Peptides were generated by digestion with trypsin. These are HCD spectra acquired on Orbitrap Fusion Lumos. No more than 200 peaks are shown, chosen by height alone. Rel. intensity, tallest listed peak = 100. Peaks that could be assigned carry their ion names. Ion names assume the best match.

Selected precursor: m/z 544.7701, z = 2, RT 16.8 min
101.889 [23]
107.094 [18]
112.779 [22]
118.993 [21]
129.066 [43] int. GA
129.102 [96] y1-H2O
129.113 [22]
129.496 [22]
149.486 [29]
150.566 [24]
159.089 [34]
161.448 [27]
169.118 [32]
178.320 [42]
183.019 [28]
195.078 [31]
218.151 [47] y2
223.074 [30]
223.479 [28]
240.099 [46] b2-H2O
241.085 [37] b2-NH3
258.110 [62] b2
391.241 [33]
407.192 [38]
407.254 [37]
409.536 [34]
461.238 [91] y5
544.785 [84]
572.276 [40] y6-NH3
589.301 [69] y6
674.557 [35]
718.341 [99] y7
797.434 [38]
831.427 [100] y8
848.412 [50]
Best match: EQIEQGADAK (confidence 0.99)
Modifications: none | Calculated mass: 1087.5146 Da | Intensity explained: 48% | Backbone bonds with an ion: 5 of 9 | Measured neutral mass: 1087.526 Da | Residues whose order the peaks leave open: E1-Q2, G6-D8, A9-K10